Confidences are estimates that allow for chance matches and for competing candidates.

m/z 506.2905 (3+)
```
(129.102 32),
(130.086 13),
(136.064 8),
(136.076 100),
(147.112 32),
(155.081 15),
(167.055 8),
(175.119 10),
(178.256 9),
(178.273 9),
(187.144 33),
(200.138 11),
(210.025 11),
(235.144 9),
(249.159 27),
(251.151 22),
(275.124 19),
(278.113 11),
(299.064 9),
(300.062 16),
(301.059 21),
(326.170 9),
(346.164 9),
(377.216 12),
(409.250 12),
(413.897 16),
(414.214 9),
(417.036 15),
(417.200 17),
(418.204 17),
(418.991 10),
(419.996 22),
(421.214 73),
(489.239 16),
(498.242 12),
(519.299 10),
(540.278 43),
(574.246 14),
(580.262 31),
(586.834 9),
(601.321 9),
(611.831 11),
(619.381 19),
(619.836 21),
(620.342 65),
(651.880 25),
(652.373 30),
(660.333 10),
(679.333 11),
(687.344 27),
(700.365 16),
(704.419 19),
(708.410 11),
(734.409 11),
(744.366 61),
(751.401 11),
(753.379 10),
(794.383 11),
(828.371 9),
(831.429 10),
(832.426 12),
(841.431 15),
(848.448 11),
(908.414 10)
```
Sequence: TLVRPHIYGYAVK
How sure: 0.80
Marked peaks:
```
(129.102 32) y1-H2O,
(130.086 13) y1-NH3,
(136.064 8) ?,
(136.076 100) imm(Y),
(147.112 32) y1,
(155.081 15) ?,
(167.055 8) ?,
(175.119 10) ?,
(178.256 9) ?,
(178.273 9) ?,
(187.144 33) a2,
(200.138 11) ?,
(210.025 11) ?,
(235.144 9) ?,
(249.159 27) ?,
(251.151 22) ?,
(275.124 19) ?,
(278.113 11) ?,
(299.064 9) ?,
(300.062 16) ?,
(301.059 21) ?,
(326.170 9) ?,
(346.164 9) ?,
(377.216 12) ?,
(409.250 12) b7++,
(413.897 16) ?,
(414.214 9) internal-HIY,
(417.036 15) ?,
(417.200 17) ?,
(418.204 17) ?,
(418.991 10) ?,
(419.996 22) ?,
(421.214 73) ?,
(489.239 16) ?,
(498.242 12) ?,
(519.299 10) b9++,
(540.278 43) ?,
(574.246 14) ?,
(580.262 31) ?,
(586.834 9) ?,
(601.321 9) ?,
(611.831 11) ?,
(619.381 19) ?,
(619.836 21) ?,
(620.342 65) ?,
(651.880 25) ?,
(652.373 30) ?,
(660.333 10) ?,
(679.333 11) ?,
(687.344 27) ?,
(700.365 16) y6,
(704.419 19) b6,
(708.410 11) y12++,
(734.409 11) ?,
(744.366 61) ?,
(751.401 11) ?,
(753.379 10) ?,
(794.383 11) ?,
(828.371 9) ?,
(831.429 10) ?,
(832.426 12) ?,
(841.431 15) ?,
(848.448 11) ?,
(908.414 10) ?
```

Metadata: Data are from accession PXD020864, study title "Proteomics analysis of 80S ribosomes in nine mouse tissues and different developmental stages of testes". The sample originates from Mus musculus. Proteins were cut into peptides with trypsin. Spectra were acquired by HCD fragmentation; the instrument was Orbitrap Fusion Lumos.